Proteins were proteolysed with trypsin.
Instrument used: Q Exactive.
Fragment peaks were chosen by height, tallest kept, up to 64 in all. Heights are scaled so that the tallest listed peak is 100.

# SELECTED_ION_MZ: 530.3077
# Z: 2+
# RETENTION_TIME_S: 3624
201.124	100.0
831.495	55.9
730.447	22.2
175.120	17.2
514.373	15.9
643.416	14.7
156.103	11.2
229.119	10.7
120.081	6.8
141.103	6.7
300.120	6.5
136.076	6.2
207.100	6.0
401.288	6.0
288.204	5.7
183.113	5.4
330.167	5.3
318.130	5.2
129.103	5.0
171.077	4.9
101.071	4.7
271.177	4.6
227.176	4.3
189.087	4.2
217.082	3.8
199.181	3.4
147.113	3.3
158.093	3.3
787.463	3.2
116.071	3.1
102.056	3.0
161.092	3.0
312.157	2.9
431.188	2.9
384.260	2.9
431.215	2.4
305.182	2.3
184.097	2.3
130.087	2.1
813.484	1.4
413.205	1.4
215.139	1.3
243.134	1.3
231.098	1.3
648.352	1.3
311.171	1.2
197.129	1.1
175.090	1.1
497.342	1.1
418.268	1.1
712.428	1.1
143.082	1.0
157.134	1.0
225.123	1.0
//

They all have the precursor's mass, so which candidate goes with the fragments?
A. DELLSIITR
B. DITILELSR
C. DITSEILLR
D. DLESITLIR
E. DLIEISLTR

The answer is C.

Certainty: almost certain, 99%
Marked peaks: [(102.056, "immonium E"), (158.093, "y1-17"), (161.092, "int. TS-28"), (171.077, "int. TS-18"), (175.120, "y1"), (189.087, "int. TS"), (197.129, "int. IT-18"), (199.181, "int. IL-28"), (201.124, "a2"), (215.139, "int. IT"), (217.082, "int. SE"), (225.123, "int. EI-18"), (227.176, "int. IL"), (229.119, "b2"), (243.134, "int. EI"), (271.177, "y2-17"), (288.204, "y2"), (300.120, "int. TSE-18"), (312.157, "b3-18"), (318.130, "int. TSE"), (330.167, "b3"), (384.260, "y3-17"), (401.288, "y3"), (431.215, "int. ITSE"), (497.342, "y4-17"), (514.373, "y4"), (643.416, "y5"), (730.447, "y6"), (813.484, "y7-18"), (831.495, "y7")]